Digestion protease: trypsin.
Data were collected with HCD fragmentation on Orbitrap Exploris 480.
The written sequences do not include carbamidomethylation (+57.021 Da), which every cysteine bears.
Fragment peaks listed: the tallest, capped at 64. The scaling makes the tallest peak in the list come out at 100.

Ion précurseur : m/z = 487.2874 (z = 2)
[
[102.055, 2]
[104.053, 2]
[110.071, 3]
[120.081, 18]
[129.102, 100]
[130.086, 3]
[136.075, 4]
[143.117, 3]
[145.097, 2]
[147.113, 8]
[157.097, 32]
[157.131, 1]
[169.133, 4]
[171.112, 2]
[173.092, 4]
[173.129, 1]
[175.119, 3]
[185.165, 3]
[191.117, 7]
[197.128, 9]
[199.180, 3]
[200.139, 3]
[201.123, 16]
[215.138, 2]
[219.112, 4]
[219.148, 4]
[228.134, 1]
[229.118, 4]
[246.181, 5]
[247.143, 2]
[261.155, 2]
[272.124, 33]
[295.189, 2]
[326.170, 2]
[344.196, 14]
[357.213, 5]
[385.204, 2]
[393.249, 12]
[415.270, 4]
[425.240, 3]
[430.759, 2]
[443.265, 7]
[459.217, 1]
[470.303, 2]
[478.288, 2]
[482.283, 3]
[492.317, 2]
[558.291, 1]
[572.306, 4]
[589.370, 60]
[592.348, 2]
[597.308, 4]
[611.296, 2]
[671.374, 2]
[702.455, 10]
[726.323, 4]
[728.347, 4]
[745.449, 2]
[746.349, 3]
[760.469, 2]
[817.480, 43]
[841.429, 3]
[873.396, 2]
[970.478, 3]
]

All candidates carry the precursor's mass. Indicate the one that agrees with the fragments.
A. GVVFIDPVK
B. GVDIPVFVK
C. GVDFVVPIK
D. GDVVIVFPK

(B)

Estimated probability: 99%
Peaks accounted for: [(120.081, "Imm-F"), (129.102, "a2+"), (130.086, "y1-NH3+"), (147.113, "y1+"), (157.097, "b2+"), (169.133, "internal PV-CO"), (197.128, "internal PV"), (201.123, "internal DI-CO"), (219.148, "internal VF-CO"), (229.118, "internal DI"), (246.181, "y2+"), (247.143, "internal VF"), (272.124, "b3+"), (295.189, "y5++"), (326.170, "internal DIP"), (344.196, "internal PVF"), (357.213, "a4+"), (385.204, "b4+"), (393.249, "y3+"), (425.240, "internal VDIP"), (443.265, "internal PVFV"), (478.288, "precursor-H2O++"), (492.317, "y4+"), (589.370, "y5+"), (702.455, "y6+"), (817.480, "y7+")]